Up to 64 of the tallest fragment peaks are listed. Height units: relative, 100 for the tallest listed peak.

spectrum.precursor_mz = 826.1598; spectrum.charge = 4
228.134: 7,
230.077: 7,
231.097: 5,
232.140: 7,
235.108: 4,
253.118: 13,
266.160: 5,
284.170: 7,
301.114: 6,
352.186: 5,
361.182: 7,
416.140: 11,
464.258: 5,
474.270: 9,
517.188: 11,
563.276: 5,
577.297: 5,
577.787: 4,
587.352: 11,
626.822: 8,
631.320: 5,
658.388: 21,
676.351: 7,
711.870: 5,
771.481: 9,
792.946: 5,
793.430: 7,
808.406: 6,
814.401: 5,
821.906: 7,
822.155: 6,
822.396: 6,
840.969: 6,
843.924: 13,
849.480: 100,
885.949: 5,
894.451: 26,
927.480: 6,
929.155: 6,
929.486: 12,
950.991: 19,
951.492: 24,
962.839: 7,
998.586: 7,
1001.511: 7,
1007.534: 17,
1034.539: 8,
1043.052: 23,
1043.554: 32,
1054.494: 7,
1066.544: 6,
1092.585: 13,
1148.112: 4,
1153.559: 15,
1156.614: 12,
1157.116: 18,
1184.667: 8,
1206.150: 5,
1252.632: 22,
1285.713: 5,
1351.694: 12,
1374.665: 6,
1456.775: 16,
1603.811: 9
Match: DANDTGSTEVQVALLTAQINH(cam)LQGHFAEHK
Match confidence: moderate
Fragment annotation: 284.170 y2, 631.320 y5, 1066.544 y9, 1374.665 y11, 808.406 y13++, 843.924 y14++, 894.451 y15++, 950.991 y16++, 1007.534 y17++, 1043.052 y18++, 1092.585 y19++, 1156.614 y20++, 1206.150 y21++, 929.155 y25+++, 962.839 y26+++, 301.114 b3, 416.140 b4, 517.188 b5, 266.160 y2-H2O, 1034.539 y18-NH3++, 1148.112 y20-NH3++, 821.906 precursor-NH3++++, 822.155 precursor-NH3++++ M+1, 929.486 y25+++ M+1, 951.492 y16++ M+1, 1043.554 y18++ M+1, 1157.116 y20++ M+1

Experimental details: The sample: method: data-dependent acquisition. The proteins were cleaved with trypsin. Dissociation method: HCD.